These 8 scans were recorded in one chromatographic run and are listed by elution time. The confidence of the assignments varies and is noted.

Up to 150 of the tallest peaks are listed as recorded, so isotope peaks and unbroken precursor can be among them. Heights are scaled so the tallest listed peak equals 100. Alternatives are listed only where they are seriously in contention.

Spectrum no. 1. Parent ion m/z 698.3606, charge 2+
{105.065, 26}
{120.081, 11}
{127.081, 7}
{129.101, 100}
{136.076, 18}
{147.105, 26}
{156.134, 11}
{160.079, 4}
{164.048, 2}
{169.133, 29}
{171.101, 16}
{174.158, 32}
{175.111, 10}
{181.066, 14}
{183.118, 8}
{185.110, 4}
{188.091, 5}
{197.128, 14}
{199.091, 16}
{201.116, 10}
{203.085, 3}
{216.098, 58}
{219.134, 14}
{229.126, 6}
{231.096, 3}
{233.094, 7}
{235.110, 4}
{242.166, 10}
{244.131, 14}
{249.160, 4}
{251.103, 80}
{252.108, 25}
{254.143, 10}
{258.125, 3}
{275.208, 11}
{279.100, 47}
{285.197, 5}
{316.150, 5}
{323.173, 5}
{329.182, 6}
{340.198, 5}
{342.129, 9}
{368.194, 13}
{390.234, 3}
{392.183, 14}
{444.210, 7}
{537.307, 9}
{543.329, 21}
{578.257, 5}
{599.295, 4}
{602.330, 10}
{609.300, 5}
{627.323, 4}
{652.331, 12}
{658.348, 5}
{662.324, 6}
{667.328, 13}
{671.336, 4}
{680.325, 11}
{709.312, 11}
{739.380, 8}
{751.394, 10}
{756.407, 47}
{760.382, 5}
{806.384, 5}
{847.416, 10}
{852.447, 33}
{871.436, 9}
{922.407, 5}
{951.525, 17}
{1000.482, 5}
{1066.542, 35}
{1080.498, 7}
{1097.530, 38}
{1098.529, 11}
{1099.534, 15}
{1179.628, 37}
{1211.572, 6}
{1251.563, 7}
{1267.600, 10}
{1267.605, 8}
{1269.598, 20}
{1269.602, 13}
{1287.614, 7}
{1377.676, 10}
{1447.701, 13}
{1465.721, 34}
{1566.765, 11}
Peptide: SQLDVTVDFDKK at M+1
Estimated confidence: 0.99
Modified residues: none
Calculated mass: 1393.7089 Da
Bond coverage: 9 of 11
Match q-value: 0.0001
Marked peaks:
y2 +KK	275.208
y3 +D	390.234
y4 +F	537.307
y5 +D	652.331
y6 +V	751.394
y7 +T	852.447
y8 +V	951.525
y9 +D	1066.542
y10 +L	1179.628
b2 +SQ	216.098
b3 +L	329.182
b4 +D	444.210
y1-18	129.101
imm(F)	120.081

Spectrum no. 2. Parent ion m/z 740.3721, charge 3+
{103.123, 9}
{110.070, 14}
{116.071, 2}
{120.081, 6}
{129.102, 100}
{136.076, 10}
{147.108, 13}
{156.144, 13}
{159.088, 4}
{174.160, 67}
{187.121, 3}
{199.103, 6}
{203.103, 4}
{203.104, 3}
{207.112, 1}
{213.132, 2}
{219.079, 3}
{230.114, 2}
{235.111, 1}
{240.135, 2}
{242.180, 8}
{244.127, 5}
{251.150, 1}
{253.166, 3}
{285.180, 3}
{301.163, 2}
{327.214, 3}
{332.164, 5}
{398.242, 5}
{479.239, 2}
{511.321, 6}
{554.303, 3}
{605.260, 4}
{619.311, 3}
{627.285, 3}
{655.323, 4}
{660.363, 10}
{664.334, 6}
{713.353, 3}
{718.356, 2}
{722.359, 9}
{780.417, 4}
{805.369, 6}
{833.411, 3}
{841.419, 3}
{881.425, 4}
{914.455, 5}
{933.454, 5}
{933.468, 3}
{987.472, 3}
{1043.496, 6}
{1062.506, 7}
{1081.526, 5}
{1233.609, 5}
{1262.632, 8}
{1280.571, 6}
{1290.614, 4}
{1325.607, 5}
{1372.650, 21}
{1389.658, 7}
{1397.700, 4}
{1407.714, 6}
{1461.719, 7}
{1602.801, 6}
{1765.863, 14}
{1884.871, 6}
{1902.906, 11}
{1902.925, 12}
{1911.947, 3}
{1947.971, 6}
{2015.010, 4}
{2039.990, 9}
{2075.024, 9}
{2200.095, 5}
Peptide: TTLHYALNELEKDSEQQAK at M+1
Estimated confidence: 0.98
Modified residues: none
Calculated mass: 2217.0913 Da
Bond coverage: 7 of 18
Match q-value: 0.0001
Marked peaks:
y7	805.369
y8 +K	933.468
y9 +E	1062.506
y14	1602.801
y15 +Y	1765.863
y16 +H	1902.925
b2 +TT	203.103
y1-18	129.102
imm(H)	110.070
imm(Y)	136.076

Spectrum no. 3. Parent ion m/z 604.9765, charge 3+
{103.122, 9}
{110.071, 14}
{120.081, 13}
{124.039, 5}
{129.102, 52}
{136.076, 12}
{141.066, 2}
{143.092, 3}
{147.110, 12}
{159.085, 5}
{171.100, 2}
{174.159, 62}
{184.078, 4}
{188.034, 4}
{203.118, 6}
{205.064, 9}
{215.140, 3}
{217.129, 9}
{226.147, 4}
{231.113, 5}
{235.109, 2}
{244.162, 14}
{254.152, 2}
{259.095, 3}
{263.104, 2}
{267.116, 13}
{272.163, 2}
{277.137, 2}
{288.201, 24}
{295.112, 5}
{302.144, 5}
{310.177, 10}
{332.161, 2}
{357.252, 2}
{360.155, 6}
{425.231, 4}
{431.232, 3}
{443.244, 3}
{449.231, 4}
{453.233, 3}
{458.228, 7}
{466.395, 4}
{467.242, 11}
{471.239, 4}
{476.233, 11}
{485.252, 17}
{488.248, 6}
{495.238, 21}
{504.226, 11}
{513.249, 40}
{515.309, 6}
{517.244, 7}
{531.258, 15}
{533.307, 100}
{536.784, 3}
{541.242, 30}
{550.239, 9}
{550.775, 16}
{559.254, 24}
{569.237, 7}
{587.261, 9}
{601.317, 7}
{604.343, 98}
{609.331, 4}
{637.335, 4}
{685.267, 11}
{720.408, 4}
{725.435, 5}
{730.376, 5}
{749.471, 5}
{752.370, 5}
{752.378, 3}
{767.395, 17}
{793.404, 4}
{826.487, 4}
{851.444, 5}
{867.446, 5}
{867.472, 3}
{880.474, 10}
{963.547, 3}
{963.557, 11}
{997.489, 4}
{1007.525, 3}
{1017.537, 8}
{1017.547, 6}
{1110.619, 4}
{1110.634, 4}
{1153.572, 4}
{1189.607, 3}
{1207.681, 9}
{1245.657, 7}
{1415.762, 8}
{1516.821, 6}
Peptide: M[Oxidation]FTGIVEHIGTVAEYK at M+2
Estimated confidence: 0.80
Marked peaks:
y2 +YK	310.177
y5 +VAE	609.331
y7 +GT	767.395
y8 +I	880.474
y9 +H	1017.537
y11 +VE	1245.657
y13 +GI	1415.762
y14 +T	1516.821
b2 +M[Oxidation]F	295.112
y1-18	129.102
b2-64	231.113
b3-64	332.161
b7-64	730.376
a2	267.116
imm(H)	110.071
imm(F)	120.081
imm(Y)	136.076

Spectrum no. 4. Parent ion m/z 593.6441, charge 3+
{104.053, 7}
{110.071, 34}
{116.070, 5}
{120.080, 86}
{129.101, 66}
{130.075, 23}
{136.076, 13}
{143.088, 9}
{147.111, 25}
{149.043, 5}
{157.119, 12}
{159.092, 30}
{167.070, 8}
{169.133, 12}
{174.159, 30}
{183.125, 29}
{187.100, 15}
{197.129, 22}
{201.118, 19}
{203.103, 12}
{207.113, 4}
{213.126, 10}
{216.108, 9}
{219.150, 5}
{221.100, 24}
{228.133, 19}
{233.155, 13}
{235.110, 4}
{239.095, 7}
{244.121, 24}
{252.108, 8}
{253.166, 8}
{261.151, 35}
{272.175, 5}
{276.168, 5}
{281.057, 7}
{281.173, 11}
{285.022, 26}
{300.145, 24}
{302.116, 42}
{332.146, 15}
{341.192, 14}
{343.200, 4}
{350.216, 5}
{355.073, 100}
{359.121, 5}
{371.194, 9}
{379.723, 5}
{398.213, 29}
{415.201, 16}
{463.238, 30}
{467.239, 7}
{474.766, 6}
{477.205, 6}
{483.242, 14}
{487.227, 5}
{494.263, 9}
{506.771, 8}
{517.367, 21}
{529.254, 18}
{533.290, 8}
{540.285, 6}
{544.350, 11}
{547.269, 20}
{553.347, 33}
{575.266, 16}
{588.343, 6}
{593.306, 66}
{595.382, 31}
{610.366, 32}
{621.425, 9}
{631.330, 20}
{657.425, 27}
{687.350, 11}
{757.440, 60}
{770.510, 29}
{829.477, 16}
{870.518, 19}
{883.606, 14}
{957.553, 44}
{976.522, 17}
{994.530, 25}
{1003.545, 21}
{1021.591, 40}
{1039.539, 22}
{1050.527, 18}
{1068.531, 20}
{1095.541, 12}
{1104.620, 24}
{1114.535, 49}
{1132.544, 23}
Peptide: LNEDTTFSIFVLHNK at M+1
Estimated confidence: 0.99
Modified residues: none
Calculated mass: 1776.9046 Da
Bond coverage: 9 of 14
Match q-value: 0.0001
Marked peaks:
y1 +K	147.111
y2 +N	261.151
y3 +H	398.213
y5 +VL	610.366
y6 +F	757.440
y7 +I	870.518
y8 +S	957.553
y9 +F	1104.620
b2 +LN	228.133
y1-18	129.101
y4-17	494.263
parent^3+	593.306
internal VLH	350.216
internal NED	359.121
imm(H)	110.071
imm(F)	120.080

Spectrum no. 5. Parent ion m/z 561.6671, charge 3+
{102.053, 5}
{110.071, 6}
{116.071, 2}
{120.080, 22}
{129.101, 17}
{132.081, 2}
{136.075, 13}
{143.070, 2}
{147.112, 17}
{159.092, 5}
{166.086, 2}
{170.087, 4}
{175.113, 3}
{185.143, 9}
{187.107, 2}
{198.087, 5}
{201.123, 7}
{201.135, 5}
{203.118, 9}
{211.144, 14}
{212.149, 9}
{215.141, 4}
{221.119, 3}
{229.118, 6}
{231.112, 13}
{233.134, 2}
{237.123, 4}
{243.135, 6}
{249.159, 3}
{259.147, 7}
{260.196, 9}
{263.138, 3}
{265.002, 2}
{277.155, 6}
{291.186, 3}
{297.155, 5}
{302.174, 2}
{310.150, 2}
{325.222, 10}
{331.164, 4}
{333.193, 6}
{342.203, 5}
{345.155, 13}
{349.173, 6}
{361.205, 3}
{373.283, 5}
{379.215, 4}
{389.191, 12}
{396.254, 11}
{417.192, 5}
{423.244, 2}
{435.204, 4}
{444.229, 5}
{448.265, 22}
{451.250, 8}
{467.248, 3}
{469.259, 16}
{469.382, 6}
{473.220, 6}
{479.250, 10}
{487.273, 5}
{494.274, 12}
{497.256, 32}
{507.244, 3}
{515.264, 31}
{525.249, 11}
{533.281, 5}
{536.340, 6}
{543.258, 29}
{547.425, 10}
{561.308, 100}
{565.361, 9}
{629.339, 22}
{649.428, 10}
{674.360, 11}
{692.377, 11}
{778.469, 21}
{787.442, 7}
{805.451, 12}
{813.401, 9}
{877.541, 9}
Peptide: ALAHTPTLVELYILK at M+1
Estimated confidence: 0.99
Modified residues: none
Calculated mass: 1680.9814 Da
Bond coverage: 9 of 14
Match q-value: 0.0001
Marked peaks:
y1 +K	147.112
y2 +L	260.196
y3 +I	373.283
y4 +Y	536.340
y5 +L	649.428
y5^2+	325.222
y6 +E	778.469
y7 +V	877.541
b5	494.274
b7 +PT	692.377
b8 +L	805.451
y1-18	129.101
b7-18	674.360
b8-18	787.442
internal AHT	310.150
internal LVE	342.203
imm(E)	102.053
imm(H)	110.071
imm(Y)	136.075

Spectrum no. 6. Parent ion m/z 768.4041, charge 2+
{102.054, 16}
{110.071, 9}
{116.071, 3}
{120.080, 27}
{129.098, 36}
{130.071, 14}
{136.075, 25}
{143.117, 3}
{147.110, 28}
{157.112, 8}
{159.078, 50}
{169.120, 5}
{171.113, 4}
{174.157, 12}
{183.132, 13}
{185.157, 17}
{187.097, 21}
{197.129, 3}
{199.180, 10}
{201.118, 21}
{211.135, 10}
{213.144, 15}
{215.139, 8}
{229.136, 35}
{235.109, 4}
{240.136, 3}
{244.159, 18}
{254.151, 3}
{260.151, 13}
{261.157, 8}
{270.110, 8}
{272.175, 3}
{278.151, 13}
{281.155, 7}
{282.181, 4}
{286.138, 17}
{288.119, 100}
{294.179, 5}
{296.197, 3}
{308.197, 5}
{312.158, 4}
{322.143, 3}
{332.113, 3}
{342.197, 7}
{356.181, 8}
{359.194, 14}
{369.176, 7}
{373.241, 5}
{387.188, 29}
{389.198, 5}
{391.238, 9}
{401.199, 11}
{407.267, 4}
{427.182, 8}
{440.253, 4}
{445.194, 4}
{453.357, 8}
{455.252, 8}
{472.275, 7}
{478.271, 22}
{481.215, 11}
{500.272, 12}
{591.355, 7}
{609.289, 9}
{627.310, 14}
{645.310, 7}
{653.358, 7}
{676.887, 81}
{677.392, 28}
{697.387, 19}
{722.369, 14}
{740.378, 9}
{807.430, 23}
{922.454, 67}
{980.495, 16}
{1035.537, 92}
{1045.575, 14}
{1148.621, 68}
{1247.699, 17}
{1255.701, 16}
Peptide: TGEVLLDESLSLMK at M+1
Estimated confidence: 0.99
Modified residues: none
Calculated mass: 1533.7960 Da
Bond coverage: 10 of 13
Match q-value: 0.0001
Marked peaks:
y2 +MK	278.151
y3 +L	391.238
y4 +S	478.271
y5 +L	591.355
y7 +ES	807.430
y8 +D	922.454
y9 +L	1035.537
y10 +L	1148.621
y11 +V	1247.699
b2 +TG	159.078
b3 +E	288.119
b4 +V	387.188
b5 +L	500.272
b3-18	270.110
b4-18	369.176
a4	359.194
a5	472.275
internal GEV	286.138
internal LDES	445.194
imm(E)	102.054

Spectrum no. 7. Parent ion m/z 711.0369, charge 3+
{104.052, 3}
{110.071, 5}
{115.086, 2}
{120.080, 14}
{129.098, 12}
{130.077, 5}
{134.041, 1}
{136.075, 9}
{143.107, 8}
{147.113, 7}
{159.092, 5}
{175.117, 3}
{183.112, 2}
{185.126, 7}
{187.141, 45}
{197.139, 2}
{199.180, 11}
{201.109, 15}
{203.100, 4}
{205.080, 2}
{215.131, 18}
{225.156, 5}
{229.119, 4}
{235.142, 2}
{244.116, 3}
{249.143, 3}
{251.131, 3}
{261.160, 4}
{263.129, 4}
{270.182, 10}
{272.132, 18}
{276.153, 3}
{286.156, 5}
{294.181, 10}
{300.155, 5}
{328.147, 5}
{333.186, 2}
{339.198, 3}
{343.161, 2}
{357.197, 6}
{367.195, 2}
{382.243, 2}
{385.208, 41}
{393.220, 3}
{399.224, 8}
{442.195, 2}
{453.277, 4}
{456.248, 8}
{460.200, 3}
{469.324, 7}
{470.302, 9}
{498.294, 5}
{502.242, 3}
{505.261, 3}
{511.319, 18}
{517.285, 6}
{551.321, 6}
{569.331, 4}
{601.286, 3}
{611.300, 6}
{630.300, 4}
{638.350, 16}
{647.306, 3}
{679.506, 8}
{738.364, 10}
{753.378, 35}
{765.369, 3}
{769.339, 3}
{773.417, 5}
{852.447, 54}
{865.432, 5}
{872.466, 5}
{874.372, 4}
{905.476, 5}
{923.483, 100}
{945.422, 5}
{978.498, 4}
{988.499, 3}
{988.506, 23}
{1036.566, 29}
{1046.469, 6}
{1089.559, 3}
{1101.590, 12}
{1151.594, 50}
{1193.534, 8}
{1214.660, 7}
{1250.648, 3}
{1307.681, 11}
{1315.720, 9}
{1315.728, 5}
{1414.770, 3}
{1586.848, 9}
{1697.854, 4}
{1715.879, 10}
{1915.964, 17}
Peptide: TLAEEGDVTLLHLTMLSMR at M+1
Estimated confidence: 0.99
Modified residues: none
Calculated mass: 2129.0861 Da
Bond coverage: 11 of 18
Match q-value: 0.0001
Marked peaks:
y1 +R	175.117
y6	738.364
y8 +HL	988.506
y9 +L	1101.590
y10 +L	1214.660
y11 +T	1315.720
y12 +V	1414.770
y14 +GD	1586.848
y15 +E	1715.879
y17 +AE	1915.964
b6	601.286
b18^2+	978.498
y15-18	1697.854
a2	187.141
imm(M)	104.052
imm(H)	110.071

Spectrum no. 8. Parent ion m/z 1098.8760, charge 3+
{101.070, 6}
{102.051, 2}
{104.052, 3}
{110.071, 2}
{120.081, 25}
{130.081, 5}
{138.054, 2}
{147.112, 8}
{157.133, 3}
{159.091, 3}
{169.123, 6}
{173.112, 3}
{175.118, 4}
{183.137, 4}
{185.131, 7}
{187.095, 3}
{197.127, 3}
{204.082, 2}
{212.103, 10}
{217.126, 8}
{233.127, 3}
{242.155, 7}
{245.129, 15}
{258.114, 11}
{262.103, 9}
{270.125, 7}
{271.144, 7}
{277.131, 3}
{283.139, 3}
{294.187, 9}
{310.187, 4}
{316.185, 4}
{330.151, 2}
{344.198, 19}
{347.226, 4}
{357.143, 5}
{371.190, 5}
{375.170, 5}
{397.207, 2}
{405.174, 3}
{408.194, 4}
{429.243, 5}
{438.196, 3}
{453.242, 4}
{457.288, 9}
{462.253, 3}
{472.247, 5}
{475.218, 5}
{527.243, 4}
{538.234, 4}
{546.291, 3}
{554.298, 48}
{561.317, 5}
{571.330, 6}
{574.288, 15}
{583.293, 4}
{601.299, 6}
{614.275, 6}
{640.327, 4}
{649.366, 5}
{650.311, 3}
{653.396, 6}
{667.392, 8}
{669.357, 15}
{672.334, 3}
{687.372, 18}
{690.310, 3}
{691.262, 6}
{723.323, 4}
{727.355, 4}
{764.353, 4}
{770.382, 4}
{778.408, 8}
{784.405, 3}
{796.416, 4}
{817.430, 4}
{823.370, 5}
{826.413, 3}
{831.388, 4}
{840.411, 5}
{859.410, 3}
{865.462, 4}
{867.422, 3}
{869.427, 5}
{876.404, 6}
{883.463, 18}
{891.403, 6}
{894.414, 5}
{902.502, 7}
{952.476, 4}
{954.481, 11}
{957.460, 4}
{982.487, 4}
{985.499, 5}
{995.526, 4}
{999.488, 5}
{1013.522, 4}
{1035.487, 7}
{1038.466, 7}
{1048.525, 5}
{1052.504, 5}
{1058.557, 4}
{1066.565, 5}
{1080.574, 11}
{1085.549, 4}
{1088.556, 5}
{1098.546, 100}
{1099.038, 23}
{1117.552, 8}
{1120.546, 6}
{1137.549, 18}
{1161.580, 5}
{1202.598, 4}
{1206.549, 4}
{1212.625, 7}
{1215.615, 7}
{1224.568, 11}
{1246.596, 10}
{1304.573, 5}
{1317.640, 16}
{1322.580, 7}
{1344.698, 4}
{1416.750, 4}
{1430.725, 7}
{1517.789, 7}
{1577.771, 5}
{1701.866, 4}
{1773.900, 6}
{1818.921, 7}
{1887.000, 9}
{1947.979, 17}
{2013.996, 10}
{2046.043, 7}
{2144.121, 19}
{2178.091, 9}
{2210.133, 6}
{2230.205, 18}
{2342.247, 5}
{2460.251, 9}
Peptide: NM[Oxidation]IYGAGPAFVSPGDSVAIIAEYASEIPYFK at M+1
Estimated confidence: 0.99
Modified residues: oxidation on M2
Calculated mass: 3292.6002 Da
Bond coverage: 18 of 30
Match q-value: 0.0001
Marked peaks:
y1 +K	147.112
y2 +F	294.187
y4 +PY	554.298
y5 +I	667.392
y6 +E	796.416
y7 +S	883.463
y8 +A	954.481
y9 +Y	1117.552
y10 +E	1246.596
y11 +A	1317.640
y12 +I	1430.725
b3 +NM[Oxidation]I	375.170
b4 +Y	538.234
b7 +GAG	723.323
b9 +PA	891.403
b10 +F	1038.466
b11 +V	1137.549
b12 +S	1224.568
y6-18	778.408
y7-18	865.462
y11-18^2+	650.311
b12-18	1206.549
b13-17	1304.573
parent^3+	1098.546
internal GAGP	283.139
internal SPGD	357.143
internal PYF	408.194
internal PGDSVA	527.243
imm(M)	104.052
imm(F)	120.081

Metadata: The protease used was trypsin.